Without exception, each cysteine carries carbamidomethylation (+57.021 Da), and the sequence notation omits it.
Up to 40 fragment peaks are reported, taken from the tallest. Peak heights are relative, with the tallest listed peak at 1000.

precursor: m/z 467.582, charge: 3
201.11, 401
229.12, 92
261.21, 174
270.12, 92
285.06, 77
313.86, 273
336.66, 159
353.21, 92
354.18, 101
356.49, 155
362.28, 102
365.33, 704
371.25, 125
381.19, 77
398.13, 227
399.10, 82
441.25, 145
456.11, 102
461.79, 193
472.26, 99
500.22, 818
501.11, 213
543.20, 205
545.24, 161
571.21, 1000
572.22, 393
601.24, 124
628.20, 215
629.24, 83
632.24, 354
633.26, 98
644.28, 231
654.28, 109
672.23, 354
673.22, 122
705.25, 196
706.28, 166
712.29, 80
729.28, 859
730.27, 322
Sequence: RLTEATPSFHNK, 99%
Modifications: none
Calculated monoisotopic mass: 1399.7208 Da
Intensity explained: 75%
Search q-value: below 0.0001
Protein's organism: Bacillus subtilis
Assigned peaks: y2 = 261.21 | y3 = 398.13 | y4 = 545.24 | y5 = 632.24 | y6 = 729.28 | y6²⁺ = 365.33 | b2 = 270.12 | b3 = 371.25 | b4 = 500.22 | b5 = 571.21 | b6 = 672.23 | b6²⁺ = 336.66 | b11²⁺ = 628.20 | y3-NH3 = 381.19 | y6-NH3 = 712.29 | b3-H2O = 353.21 | b3-NH3 = 354.18 | b6-H2O = 654.28 | a4 = 472.26 | precursor-H2O³⁺ = 461.79 | y3+i = 399.10 | b4+i = 501.11 | b5+i = 572.22 | y5+i = 633.26 | b6+i = 673.22 | y6+i = 730.27

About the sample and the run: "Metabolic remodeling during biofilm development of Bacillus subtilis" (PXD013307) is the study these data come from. This sample is of Bacillus subtilis subsp. subtilis NCIB 3610 = ATCC 6051 = DSM 10 origin. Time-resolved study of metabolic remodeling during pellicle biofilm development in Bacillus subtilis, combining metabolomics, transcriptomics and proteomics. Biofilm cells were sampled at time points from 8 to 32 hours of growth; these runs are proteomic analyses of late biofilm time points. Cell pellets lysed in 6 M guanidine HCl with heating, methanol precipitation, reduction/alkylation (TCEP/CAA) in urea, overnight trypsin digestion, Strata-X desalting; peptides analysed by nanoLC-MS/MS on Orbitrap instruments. Recorded for this sample: strain: NCIB 3610; material: pellicle biofilm cells; time: 32 h. The peptides come from proteins digested with trypsin. Frag. method: HCD. MS2 resolution: low (0.5 m/z tolerance).